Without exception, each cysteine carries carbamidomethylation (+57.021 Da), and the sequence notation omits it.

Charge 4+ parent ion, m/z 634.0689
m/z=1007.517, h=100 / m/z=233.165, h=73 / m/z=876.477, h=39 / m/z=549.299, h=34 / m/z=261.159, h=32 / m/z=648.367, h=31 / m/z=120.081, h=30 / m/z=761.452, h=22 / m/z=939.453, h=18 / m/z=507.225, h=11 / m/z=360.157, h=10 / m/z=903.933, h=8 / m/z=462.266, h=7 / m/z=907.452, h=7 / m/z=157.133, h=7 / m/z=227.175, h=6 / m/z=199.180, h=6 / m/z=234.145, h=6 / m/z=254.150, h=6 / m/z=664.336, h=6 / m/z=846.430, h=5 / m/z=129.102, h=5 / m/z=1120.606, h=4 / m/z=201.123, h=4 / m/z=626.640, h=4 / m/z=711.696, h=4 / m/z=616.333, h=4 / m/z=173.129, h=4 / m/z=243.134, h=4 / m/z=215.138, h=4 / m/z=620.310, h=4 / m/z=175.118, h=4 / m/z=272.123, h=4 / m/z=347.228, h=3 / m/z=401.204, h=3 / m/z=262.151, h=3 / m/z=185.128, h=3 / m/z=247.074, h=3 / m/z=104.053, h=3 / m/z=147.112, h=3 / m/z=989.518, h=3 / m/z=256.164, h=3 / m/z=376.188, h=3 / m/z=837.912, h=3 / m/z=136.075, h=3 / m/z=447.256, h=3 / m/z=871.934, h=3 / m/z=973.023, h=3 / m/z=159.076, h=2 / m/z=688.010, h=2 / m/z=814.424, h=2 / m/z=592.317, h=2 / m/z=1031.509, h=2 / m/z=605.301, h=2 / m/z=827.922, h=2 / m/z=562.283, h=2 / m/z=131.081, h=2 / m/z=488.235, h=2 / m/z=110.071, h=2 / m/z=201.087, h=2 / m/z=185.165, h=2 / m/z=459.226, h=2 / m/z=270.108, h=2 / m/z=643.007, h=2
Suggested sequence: ASLEAAIADAEQRGEM[+15.9949]AIKDAQTK
Confidence in the match: 0.90
Next best: nothing close
PTMs: oxidation on M16
Elemental formula: C104H177N31O40S
Theoretical neutral mass: 2532.2490 Da
Matched intensity: 16%
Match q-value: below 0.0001
Source protein: Keratin, type II cytoskeletal 8 (Krt8, P11679)
Protein's organism: Mus musculus
Fragment assignments: 104.053 is imm M, 129.102 is y(1)-H2O, 131.081 is a(2), 147.112 is y(1), 159.076 is b(2), 254.150 is b(3)-H2O, 401.204 is b(4), 447.256 is y(4), 562.283 is y(5), 626.640 is y(17)+++, 664.336 is y(18)+++, 688.010 is y(19)+++, 711.696 is y(20)+++, 814.424 is y(15)-CH4SO++, 837.912 is y(15)-NH3++, 846.430 is y(15)++, 871.934 is y(16)-CH4SO++, 903.933 is y(16)++, 907.452 is y(17)-CH4SO++, 939.453 is y(17)++, 1031.509 is y(19)++
Probable second peptide in the scan: FIMDLVSSLSR [z=2] - 175.118 is y(1), 261.159 is b(2), 262.151 is y(2), 462.266 is y(4), 507.225 is b(4), 549.299 is y(5), 620.310 is b(5), 648.367 is y(6), 761.452 is y(7), 876.477 is y(8), 1007.517 is y(9), 1120.606 is y(10)

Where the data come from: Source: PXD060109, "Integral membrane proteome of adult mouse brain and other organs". The sample was obtained from Mus musculus. The sample: genotype: wild type; material: lung; extract: integral membrane fraction (carbonate-extracted); time: adult. Proteolysis: trypsin.